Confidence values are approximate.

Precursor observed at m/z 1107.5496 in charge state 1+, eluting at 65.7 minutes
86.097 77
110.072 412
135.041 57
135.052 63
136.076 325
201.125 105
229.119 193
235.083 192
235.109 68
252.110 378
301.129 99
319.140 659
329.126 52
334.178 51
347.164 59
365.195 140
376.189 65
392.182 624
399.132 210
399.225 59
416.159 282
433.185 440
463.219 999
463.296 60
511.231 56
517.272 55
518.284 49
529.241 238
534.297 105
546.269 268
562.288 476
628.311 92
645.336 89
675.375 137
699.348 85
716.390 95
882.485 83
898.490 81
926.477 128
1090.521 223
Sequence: DLYAVINHY 99%
PTMs: none | Formula: C52H74N12O15 | Explained intensity: 81% | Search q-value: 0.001 | Source protein: Ubiquitin carboxyl-terminal hydrolase 19 (USP19, O94966) | Measured neutral mass: 1106.542 Da | Order not fixed by the main ion series: D1-L2
Peak assignments:
mz,ion
86.097,imm. L/I
110.072,imm. H
136.076,imm. Y
201.125,a2
229.119,b2
235.109,internal-YA
252.110,internal-NH
301.129,y2-H2O
319.140,y2
334.178,internal-YAV
365.195,internal-INH
392.182,b3
433.185,y3
463.219,b4
529.241,y4-NH3
534.297,a5
546.269,y4
562.288,b5
628.311,y5-NH3
645.336,y5
675.375,b6
699.348,y6-NH3
926.477,b8
1090.521,p-NH3

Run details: Sample origin: Homo sapiens. Sample conditions: strain: 721.221 B-lymphoblastoid cell line (monoallelic HLA); material: cells; genotype: HLA-B*15:02; treatment: no drug; extract: HLA class I-bound peptides (W6/32 immunoprecipitation, acid elution). The peptides were analyzed without enzymatic digestion. MS2 spectra: HCD, acquired on Orbitrap Fusion.